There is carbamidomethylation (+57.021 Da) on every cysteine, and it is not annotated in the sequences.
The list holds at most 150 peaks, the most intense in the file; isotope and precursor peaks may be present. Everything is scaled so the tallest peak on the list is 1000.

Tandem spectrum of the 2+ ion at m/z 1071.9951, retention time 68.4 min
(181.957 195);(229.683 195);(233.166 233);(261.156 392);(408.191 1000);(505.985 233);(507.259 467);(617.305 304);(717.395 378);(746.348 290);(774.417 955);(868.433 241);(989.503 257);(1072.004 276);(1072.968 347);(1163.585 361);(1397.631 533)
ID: FLNNQESM[+15.9949]SSSQGPIVM[+15.9949]NK - 0.99
Mass error: +1.6 ppm | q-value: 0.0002 | Species: Saccharomyces cerevisiae
Peak labels:
| m/z | ion |
|---|---|
| 233.166 | a(2) |
| 261.156 | b(2) |
| 408.191 | y(3) |
| 507.259 | y(4) |
| 617.305 | b(5) |
| 717.395 | y(6) |
| 746.348 | b(6) |
| 774.417 | y(7) |
| 989.503 | y(9) |
| 1163.585 | y(11) |
| 1397.631 | y(13) |

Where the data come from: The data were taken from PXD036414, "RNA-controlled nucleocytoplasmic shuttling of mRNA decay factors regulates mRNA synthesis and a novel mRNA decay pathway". The sample material stems from Saccharomyces cerevisiae. Recorded for this sample: treatment: anti-FLAG pull-down (bait Xrn1-FLAG); extract: SDS-PAGE in-gel tryptic digest. Digestion: trypsin. Data were collected with HCD fragmentation on Q Exactive.